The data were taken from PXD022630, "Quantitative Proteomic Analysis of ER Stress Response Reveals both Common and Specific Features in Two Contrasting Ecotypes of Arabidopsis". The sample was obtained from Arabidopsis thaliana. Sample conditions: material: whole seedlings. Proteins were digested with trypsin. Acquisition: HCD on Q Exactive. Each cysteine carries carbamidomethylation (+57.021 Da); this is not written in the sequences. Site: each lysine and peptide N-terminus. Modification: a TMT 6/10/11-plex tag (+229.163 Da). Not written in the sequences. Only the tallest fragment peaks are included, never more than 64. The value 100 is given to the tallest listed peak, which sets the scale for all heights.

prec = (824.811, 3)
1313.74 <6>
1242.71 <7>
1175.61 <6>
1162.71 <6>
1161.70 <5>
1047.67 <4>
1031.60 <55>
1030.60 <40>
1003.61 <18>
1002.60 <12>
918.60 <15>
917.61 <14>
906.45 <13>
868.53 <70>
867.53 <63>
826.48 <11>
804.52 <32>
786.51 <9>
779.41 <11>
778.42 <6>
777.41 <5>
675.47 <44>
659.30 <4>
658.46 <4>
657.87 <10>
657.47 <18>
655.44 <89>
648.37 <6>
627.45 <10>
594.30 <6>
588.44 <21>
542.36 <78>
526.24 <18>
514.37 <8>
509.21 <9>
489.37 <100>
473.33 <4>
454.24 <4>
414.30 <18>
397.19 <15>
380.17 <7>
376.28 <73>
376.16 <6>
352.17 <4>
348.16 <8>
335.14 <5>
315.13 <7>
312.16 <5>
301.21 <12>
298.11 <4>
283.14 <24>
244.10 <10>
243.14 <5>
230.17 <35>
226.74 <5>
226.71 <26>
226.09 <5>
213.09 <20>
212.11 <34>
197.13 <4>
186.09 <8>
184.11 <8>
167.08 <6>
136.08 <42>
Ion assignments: 136.08 -> imm. Y; 184.11 -> int(PN-CO); 186.09 -> int(NA); 212.11 -> int(PN); 213.09 -> int(PD); 226.09 -> int(NE-H2O); 230.17 -> intact tag; 243.14 -> int(EL); 244.10 -> int(NE); 283.14 -> int(PNA); 301.21 -> b1; 315.13 -> int(ANE); 376.16 -> int(PDY); 376.28 -> y1; 397.19 -> int(PNAN); 414.30 -> b2; 454.24 -> int(QLPD); 489.37 -> y2; 514.37 -> a3; 526.24 -> int(PNANE); 542.36 -> b3; 588.44 -> y3; 627.45 -> a4; 655.44 -> b4; 657.47 -> y4-H2O; 658.46 -> y4-H2O M+1; 675.47 -> y4; 786.51 -> y5-H2O; 804.52 -> y5; 867.53 -> b6; 917.61 -> y6; 918.60 -> y6 M+1; 1002.60 -> a7; 1030.60 -> b7
Matches:
1. ALQLPDYPNANELESVLK [0.99]
PTMs: only the fixed ones; Explained intensity: 73%; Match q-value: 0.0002; Residues whose order the peaks leave open: P5-D6, P8-E12